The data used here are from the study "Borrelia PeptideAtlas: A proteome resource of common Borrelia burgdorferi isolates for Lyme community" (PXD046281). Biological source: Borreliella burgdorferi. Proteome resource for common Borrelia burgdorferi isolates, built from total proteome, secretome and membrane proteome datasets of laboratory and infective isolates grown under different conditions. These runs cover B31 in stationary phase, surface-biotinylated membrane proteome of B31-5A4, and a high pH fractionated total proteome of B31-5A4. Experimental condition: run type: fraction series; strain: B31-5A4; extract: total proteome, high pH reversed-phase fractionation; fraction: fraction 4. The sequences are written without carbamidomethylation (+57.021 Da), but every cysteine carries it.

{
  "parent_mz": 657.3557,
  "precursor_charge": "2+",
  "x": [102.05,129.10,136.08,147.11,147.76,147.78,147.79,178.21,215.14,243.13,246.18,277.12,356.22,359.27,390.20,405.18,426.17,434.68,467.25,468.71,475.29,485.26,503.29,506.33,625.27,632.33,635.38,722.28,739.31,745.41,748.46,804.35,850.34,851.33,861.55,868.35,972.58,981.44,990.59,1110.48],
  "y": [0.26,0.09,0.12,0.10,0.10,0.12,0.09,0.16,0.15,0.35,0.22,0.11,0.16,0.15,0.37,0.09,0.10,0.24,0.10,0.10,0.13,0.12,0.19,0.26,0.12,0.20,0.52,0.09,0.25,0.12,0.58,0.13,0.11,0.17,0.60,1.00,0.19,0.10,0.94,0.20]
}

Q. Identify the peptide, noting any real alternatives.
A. [Acetyl]-LSFLELT[Phospho]LKK (high, 90%)

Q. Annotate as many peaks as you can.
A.
b3 390.20
b2 243.13
Imm-E 102.05
b5 632.33
b4 503.29
a2 215.14
a4 475.29
b6 745.41
y1 147.11
y1-H2O 129.10

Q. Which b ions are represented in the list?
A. b2, b3, b4, b5 and b6.

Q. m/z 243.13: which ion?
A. It is b2 at m/z 243.13: the first 2 residues (LS), charge 1+.

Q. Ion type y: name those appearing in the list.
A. y1.